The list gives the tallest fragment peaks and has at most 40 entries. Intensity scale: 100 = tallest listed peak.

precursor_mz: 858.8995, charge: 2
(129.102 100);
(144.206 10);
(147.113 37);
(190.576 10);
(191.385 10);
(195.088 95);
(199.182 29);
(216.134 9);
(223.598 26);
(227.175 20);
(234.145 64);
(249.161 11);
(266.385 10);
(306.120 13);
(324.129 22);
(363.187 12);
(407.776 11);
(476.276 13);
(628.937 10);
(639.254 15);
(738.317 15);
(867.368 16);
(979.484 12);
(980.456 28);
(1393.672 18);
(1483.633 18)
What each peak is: y(1) = 147.113, y(2) = 234.145, y(3) = 363.187, y(4) = 476.276, y(8) = 979.484, y(11) = 1393.672, b(2) = 195.088, b(3) = 324.129, b(5) = 639.254, b(6) = 738.317, b(7) = 867.368, b(8) = 980.456, b(12) = 1483.633, y(1)-H2O = 129.102, y(2)-H2O = 216.134, b(3)-H2O = 306.120
Sequence: HGEWEVEITC(+57.02)LESK
Match confidence: 99%
Calculated mass: 1715.7825 Da | Bond coverage: 10 of 13 | Order taken from the database: H1-G2, W4-E5, T9-C10

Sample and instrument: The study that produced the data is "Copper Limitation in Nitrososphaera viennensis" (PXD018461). The sample was prepared from Nitrososphaera viennensis EN76. The protein sample was treated with trypsin for digestion. Instrument of acquisition: Q Exactive Plus. These are deconvoluted peaks, so an ion of higher charge, the precursor included, can appear at its 1+ m/z.